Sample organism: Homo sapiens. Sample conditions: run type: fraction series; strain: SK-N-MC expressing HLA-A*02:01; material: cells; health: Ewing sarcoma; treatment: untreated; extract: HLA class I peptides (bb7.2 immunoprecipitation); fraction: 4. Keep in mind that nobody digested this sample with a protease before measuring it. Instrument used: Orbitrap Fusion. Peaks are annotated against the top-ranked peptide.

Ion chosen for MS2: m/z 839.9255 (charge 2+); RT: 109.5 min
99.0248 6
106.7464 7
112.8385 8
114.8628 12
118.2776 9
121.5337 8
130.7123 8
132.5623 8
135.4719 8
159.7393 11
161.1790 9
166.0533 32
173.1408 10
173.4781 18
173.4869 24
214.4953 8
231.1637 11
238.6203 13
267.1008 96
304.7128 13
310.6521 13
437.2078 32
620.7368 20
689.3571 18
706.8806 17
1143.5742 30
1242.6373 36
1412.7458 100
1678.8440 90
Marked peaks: y1 +M(+15.99) at 166.05, y2 +T at 267.10, y4 +GL at 437.21, b9 at 1143.57, b10 +V at 1242.64, b12 +GL at 1412.75, precursor at 1678.84
Candidate: EYFLVNLTYVGLTM(+15.99) [very likely, 90%]
Modified residues: oxidation on M14 | Molecular formula: C79H119N15O23S | Precursor error: +2.4 ppm | Intensity explained: 62% | Protein: Adhesion G-protein coupled receptor V1 (ADGRV1, Q8WXG9) | Position in protein: 2918-2931 | Precursor neutral mass: 1677.836 Da